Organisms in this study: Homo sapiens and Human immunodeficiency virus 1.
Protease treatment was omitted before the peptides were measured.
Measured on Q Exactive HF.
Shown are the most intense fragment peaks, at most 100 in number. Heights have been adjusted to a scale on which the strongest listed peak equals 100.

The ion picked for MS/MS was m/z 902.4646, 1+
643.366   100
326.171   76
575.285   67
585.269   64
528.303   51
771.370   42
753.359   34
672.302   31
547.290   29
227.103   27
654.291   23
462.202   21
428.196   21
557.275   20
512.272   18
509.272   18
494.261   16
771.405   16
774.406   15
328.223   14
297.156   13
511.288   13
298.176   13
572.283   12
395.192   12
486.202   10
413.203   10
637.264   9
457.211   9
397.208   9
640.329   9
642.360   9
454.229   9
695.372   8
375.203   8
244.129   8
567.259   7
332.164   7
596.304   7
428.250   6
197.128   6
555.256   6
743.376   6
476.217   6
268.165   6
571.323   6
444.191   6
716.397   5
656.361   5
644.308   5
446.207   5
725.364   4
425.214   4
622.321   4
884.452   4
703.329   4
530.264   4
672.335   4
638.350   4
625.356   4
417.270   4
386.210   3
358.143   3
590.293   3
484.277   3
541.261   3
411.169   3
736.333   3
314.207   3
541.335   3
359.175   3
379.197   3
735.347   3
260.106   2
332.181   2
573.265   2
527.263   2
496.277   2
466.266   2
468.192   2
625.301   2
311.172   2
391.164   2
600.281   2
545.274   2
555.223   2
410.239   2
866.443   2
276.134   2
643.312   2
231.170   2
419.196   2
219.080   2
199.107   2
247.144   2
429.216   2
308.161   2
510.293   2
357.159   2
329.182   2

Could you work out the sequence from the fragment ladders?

Charge 1+ and m/z 902.4646 put the neutral mass of the precursor at 901.457 Da.

Beginning at water plus a proton (19.018), read the y ions from the C-terminus:
y2 231.170: +212.152 = a gap (could be L/I + V, in either order)
y4 417.270: +186.100 = a gap (could be S + V, in either order)
y6 643.366: +226.096 = a gap (could be E + P, in either order)
y7 774.406: +131.040 = M
Difference between MH+ and the last y ion: 128.06 = a gap (could be Q, or A + G, in either order)

b series read N-terminus first; origin at a proton (1.007):
b 260.106: +259.099 = a gap (could be C + R, or M + Q, in either order)
b 357.159: +97.053 = P
b 486.202: +129.043 = E
b 585.269: +99.067 = V
b 672.302: +87.033 = S
b 771.370: +99.068 = V
How far from the last b ion to MH+ minus water? 113.08 = L/I

Reading, N- to C-terminus: [128.06 Da]MPEVSVL (unresolved stretches are given as masses). Mass does not tell L from I, so L stands for either.

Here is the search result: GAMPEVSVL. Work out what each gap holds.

- GA: calculated 128.059, observed 128.06
The whole peptide comes to 901.458 Da, against 901.457 measured.

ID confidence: very high
Peak identities: 231.17 (y2), 260.11 (b3), 308.16 (int. PEV-H2O), 326.17 (int. PEV), 357.16 (b4), 358.14 (int. MPE), 413.20 (int. PEVS), 417.27 (y4), 457.21 (int. MPEV), 468.19 (b5-H2O), 486.20 (b5), 512.27 (int. PEVSV), 528.30 (y5-H2O), 557.28 (a6), 567.26 (b6-H2O), 585.27 (b6), 625.36 (y6-H2O), 643.37 (y6), 644.31 (a7), 654.29 (b7-H2O), 672.30 (b7), 743.38 (a8), 753.36 (b8-H2O), 771.37 (b8), 774.41 (y7), 884.45 (prec-H2O)